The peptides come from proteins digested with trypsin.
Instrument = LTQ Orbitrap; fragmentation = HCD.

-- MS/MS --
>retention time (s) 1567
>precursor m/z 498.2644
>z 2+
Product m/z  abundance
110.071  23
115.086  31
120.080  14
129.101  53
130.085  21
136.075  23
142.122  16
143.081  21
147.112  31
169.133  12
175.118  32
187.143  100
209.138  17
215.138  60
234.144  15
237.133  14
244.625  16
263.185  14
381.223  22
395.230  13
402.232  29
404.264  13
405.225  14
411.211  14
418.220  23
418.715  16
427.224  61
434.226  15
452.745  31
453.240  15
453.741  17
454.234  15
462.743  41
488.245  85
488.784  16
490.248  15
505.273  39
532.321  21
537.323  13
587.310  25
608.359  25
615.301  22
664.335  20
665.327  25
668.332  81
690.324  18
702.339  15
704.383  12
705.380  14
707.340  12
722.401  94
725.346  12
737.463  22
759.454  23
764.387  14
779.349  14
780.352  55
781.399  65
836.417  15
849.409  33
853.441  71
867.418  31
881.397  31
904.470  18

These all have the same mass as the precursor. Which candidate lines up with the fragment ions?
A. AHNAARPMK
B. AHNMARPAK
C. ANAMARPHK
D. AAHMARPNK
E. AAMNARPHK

AAMNARPHK, option E. The counts of b and y ions that match are 3 for A, 3 for B, 7 for C, 6 for D and 11 for E.

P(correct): 99%
Peak identities: 110.07 is imm(H), 115.09 is a2, 129.10 is y1-18, 130.09 is y1-17, 143.08 is b2, 147.11 is y1, 381.22 is y3, 418.72 is y7-17^2, 427.22 is y7^2, 454.23 is y8-17^2, 462.74 is y8^2, 537.32 is y4, 608.36 is y5, 615.30 is b6, 705.38 is y6-17, 722.40 is y6, 836.42 is y7-17, 849.41 is b8, 853.44 is y7